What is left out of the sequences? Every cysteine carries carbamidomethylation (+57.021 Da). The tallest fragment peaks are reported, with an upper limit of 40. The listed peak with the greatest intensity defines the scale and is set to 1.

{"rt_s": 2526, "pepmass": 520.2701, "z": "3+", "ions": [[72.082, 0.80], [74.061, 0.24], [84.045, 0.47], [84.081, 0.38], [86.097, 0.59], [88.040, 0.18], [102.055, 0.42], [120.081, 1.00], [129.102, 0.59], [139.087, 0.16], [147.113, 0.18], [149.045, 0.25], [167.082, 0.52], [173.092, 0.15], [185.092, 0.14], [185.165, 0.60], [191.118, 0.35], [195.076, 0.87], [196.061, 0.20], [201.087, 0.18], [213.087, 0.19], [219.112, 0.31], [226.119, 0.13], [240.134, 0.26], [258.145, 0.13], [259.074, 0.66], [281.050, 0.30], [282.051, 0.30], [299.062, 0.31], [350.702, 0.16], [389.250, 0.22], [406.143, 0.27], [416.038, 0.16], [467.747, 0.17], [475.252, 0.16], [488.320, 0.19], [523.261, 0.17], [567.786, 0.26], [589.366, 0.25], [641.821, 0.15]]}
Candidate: VIEKELDEQAQEK
Confidence in the match: uncertain, 60%
Lower-ranked matches: something else (uncertain, 40%)
Annotated peaks: 72.08 [imm(V)]; 74.06 [y1^2+]; 84.05 [imm(E-H2O)]; 84.08 [imm(K-NH3)]; 86.10 [imm(L/I)]; 88.04 [imm(D)]; 102.06 [imm(E)]; 129.10 [y1-H2O]; 147.11 [y1]; 185.17 [a2]; 258.15 [y2-H2O]; 475.25 [y4]

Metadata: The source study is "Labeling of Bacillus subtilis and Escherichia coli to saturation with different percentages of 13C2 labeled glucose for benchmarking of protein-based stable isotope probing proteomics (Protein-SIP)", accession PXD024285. The study's record names Escherichia coli and Bacillus subtilis subsp. subtilis 6051-HGW. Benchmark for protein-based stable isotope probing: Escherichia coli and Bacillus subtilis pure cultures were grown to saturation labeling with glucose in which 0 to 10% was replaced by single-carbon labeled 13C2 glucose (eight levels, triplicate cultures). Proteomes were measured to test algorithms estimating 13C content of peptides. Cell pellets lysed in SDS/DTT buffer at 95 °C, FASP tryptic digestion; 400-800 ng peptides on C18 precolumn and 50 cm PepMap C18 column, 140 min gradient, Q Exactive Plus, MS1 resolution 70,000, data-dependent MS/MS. Experimental condition: strain: ATCC 6051; material: cells; medium: Bacillus minimal medium with glucose; treatment: glucose-2-13C labeling; dose: 0% 13C2 glucose (natural abundance). Protein digestion was performed with trypsin. Note that the data were acquired on Q Exactive Plus with HCD fragmentation.